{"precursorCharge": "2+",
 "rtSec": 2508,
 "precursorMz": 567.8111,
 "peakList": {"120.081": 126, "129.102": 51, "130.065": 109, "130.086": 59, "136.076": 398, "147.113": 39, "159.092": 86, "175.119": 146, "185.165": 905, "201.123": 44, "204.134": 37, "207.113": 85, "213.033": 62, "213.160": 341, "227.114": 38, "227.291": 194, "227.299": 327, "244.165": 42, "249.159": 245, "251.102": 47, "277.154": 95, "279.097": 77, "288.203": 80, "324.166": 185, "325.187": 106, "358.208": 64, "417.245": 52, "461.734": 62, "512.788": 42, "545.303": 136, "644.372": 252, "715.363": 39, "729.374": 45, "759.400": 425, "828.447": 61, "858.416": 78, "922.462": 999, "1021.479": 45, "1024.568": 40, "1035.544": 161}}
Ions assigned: 175.119 = y1 +R, 288.203 = y2 +L, 417.245 = y3 +E, 545.303 = y4 +Q, 644.372 = y5 +V, 759.400 = y6 +D, 922.462 = y7 +Y, 461.734 = y7++, 1035.544 = y8 +L, 213.160 = b2 +VL, 358.208 = b3-H2O, 185.165 = a2, 249.159 = int(LY-CO), 251.102 = int(YD-CO), 277.154 = int(LY), 279.097 = int(YD), 136.076 = Imm-Y
Possible sequences:
1. VLYDVQELR (confident)
PTMs: none
Molecular formula: C51H83N13O16
Precursor error: -0.4 ppm
Bond coverage: 8 of 8
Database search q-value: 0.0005
Protein match: Annexin A4 (ANXA4, P09525)
Protein positions: 88-96
Observed mass: 1133.608 Da
Specificity: one end was not made by the enzyme

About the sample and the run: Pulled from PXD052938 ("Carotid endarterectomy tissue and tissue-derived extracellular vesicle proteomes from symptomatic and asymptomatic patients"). Taxonomy: Homo sapiens. The digestion used trypsin. Instrument: Orbitrap Exploris 480; fragmentation: HCD.